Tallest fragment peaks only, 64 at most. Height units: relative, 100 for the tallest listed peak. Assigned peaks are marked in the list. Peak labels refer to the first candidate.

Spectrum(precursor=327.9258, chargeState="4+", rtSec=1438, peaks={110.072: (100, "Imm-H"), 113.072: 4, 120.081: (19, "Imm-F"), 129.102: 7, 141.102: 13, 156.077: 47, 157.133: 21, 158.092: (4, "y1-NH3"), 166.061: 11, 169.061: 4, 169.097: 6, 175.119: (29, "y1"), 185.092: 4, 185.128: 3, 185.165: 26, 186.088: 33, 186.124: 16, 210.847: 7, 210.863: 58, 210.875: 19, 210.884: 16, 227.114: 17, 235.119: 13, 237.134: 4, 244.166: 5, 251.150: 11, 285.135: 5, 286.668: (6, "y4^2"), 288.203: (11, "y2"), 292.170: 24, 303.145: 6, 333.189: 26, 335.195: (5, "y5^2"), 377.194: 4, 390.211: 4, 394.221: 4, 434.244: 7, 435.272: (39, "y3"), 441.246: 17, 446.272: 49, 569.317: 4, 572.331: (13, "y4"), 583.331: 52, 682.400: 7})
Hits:
  NLHSTSPHFIR (confidence 99%)
Molecular formula: C58H89N19O16
Calculated mass: 1307.6735 Da
Explained intensity: 29%
Bond coverage: 5 of 10
Order taken from the database: N1-S6

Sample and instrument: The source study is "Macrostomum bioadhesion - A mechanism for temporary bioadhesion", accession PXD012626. Source species: Macrostomum lignano. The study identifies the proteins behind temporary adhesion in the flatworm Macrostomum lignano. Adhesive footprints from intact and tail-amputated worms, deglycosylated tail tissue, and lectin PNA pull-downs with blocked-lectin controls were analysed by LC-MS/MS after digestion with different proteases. The sample: strain: DV1; material: tail tissue; extract: deglycosylated. The proteins were cleaved with trypsin. Precursors were fragmented using HCD; instrument: Q Exactive.